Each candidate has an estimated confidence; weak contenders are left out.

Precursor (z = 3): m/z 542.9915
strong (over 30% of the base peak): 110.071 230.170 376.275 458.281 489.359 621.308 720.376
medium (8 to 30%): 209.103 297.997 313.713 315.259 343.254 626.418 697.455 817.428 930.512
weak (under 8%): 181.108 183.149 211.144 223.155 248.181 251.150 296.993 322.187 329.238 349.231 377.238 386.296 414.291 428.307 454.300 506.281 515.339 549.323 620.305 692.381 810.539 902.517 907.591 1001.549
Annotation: 376.275 = y1 | 489.359 = y2 | 626.418 = y3 | 313.713 = y3^2 | 697.455 = y4 | 349.231 = y4^2 | 810.539 = y5 | 907.591 = y6 | 454.300 = y6^2 | 377.238 = b1 | 506.281 = b2 | 621.308 = b3 | 720.376 = b4 | 817.428 = b5 | 930.512 = b6 | 1001.549 = b7 | 692.381 = a4 | 902.517 = a6 | 181.108 = internal-AH-CO | 183.149 = internal-PI-CO | 209.103 = internal-AH | 211.144 = internal-PI | 223.155 = internal-HI-CO | 251.150 = internal-HI | 322.187 = internal-IAH | 110.071 = Imm-H | 230.170 = whole tag
Call: [TMT6plex]-FEDVPIAHIK[TMT6plex]
Confidence: 99%
Bond coverage: 9 of 9
Protein match: Small ribosomal subunit protein uS11m (Mrps11, Q9DCA2)
Position in protein: 77-86
Protein's organism: Mus musculus
Neutral mass: 1625.953 Da
Order taken from the database: none

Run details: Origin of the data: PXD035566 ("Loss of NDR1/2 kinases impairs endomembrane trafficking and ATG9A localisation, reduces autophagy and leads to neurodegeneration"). Species of origin: Mus musculus. Experimental condition: strain: C57BL/6J background; material: hippocampus; time: postnatal day 20; extract: total proteome (phospho-enrichment flow-through), high-pH reversed-phase fraction; tmt mix: 5 control and 5 Ndr1/2 double knockout hippocampi; fraction: high-pH fraction 4. Peptides were generated by digestion with trypsin. Data were collected with HCD fragmentation on Orbitrap Eclipse.